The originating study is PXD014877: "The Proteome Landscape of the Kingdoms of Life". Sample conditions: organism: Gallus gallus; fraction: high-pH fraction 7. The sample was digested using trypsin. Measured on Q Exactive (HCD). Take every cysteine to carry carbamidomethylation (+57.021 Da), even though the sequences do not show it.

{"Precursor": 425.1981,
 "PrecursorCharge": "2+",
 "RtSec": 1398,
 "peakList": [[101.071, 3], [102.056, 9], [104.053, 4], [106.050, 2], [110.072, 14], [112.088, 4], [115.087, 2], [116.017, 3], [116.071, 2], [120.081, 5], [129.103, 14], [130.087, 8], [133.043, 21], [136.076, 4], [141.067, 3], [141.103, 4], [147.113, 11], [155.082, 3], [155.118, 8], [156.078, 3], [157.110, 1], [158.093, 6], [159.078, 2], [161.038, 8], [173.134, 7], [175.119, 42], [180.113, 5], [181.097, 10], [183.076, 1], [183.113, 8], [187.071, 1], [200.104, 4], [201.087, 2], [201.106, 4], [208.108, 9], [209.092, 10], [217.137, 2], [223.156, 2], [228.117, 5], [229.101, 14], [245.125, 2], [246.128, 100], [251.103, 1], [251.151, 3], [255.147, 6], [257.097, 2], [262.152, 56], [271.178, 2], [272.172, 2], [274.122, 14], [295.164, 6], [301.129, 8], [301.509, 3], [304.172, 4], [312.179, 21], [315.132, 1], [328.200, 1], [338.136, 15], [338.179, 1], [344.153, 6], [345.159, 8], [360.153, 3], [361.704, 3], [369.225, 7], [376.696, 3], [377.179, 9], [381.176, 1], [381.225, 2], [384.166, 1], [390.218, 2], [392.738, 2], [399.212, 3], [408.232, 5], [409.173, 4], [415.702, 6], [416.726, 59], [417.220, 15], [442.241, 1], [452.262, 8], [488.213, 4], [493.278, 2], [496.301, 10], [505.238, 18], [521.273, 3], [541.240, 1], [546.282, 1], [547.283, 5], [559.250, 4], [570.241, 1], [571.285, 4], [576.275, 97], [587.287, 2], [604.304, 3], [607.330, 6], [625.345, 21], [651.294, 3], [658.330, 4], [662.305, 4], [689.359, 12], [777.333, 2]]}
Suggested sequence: CLAQDSR [0.99]
Elemental formula: C32H56N12O13S
Precursor error: +0.7 ppm
Protein: Threonylcarbamoyl-AMP synthase (YRDC, A0A8V0YIR7)
Precursor neutral mass: 848.382 Da
Peptide ends: one end was not made by the enzyme
Order not shown by the fragments: none
What each peak is: 175.119 -> y1, 262.152 -> y2, 377.179 -> y3, 505.238 -> y4, 576.275 -> y5, 689.359 -> y6, 274.122 -> b2, 345.159 -> b3, 157.110 -> y1-H2O, 158.093 -> y1-NH3, 245.125 -> y2-NH3, 360.153 -> y3-NH3, 488.213 -> y4-NH3, 559.250 -> y5-NH3, 570.241 -> b5-H2O, 133.043 -> a1, 246.128 -> a2, 200.104 -> int(AQ), 315.132 -> int(AQD), 101.071 -> Q immonium, 112.088 -> R-NH3 immonium